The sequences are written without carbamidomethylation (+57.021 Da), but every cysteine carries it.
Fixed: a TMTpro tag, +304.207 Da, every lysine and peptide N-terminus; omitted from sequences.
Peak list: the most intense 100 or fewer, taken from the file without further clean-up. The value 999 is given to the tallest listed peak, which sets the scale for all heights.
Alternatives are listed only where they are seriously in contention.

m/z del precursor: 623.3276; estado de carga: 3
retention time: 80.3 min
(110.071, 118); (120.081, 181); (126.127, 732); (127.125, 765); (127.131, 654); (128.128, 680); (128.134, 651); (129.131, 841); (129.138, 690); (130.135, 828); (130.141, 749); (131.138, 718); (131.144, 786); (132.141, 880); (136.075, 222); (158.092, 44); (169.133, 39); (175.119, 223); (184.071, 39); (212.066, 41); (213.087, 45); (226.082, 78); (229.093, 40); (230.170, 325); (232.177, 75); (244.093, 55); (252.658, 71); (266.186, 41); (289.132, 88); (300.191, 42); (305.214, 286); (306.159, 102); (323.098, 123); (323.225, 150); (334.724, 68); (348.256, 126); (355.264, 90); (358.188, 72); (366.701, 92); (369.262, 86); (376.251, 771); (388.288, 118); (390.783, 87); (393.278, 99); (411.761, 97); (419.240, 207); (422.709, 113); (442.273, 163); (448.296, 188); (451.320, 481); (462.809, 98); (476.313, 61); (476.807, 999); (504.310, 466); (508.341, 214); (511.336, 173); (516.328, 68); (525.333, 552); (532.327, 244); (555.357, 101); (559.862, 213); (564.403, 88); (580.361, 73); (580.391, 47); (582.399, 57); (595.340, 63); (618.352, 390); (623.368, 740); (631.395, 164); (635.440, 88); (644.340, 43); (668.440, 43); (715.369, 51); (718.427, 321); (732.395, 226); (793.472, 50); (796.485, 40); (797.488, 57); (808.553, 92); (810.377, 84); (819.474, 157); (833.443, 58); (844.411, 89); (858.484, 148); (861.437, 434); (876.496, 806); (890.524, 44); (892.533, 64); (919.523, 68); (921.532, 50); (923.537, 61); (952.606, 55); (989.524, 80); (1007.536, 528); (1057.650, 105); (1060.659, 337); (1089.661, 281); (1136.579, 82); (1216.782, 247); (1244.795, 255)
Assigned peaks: reporter at 126.127; reporter at 127.125; reporter at 127.131; reporter at 128.128; reporter at 128.134; reporter at 129.131; reporter at 129.138; reporter at 130.135; reporter at 130.141; reporter at 131.138; reporter at 131.144; reporter at 132.141; y1-NH3 at 158.092; y1 at 175.119; y2-NH3 at 289.132; int. SVL at 300.191; tag ion at 305.214; y2 at 306.159; a1 at 348.256; b1 at 376.251; y3 at 419.240; a2 at 476.313; b2 at 504.310; y4 at 532.327; b3 at 618.352; y5 at 631.395; b4-NH3 at 715.369; y6 at 718.427; b4 at 732.395; y7 at 819.474; a5 at 833.443; b5-NH3 at 844.411; y8-H2O at 858.484; b5 at 861.437; y8 at 876.496; y9-H2O at 989.524; y9 at 1007.536; y10 at 1136.579
Match: AQNNEMGTSVLIMR
Confidence: 0.99
Could also be: n/a
Mods: only the fixed ones; Precursor error: -0.4 ppm; Explained intensity: 63%; Bonds covered: 13 of 13; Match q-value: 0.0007; Neutral mass: 1866.961 Da

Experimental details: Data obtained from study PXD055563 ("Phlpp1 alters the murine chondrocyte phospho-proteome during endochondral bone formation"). The specimen is from Mus musculus. Sample details: material: chondrocytes; extract: total protein (unenriched); fraction: 03. Digestion of the proteins employed trypsin. Source instrument: Orbitrap Fusion Lumos.